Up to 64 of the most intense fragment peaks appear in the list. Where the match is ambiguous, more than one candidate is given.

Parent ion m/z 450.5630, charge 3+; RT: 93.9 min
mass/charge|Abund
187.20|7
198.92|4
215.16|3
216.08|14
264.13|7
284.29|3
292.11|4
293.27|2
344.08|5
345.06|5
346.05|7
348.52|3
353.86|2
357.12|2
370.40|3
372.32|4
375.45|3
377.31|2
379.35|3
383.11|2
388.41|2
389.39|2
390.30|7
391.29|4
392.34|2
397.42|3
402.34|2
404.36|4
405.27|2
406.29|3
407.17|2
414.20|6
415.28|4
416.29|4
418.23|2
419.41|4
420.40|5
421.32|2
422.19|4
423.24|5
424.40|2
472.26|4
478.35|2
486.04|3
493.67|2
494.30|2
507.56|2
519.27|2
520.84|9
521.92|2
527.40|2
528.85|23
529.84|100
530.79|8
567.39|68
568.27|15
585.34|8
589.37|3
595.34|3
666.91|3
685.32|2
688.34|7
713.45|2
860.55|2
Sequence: C[Carbamidomethyl]MPTFQFFK[Label:13C(6)15N(2)]K[Label:13C(6)15N(2)] (prob. 99%)
Molecular formula: C51[13C]12H92N10[15N]4O14S2
Calculated monoisotopic mass: 1348.6643 Da
Bonds covered: 4 of 9
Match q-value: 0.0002
Protein match: Thioredoxin (TXN, P10599)
Protein positions: 73-82
Order not fixed by the main ion series: C1-M2, P3-T4, F7-K10
Fragment matches: y8(2+) at 529.84; y4-18 at 567.39; y4-18 M+1 at 568.27; y8-18(2+) at 520.84; y4 at 585.34; a2 at 264.13; b2 at 292.11; y6 at 860.55; y5 at 713.45

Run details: The sample analysed here came from Homo sapiens. The enzyme used for digestion was trypsin. The peptide ions were fragmented by CID; the mass spectrometer was LTQ Orbitrap Velos. Low-resolution MS/MS; allow 0.5 m/z on fragment masses.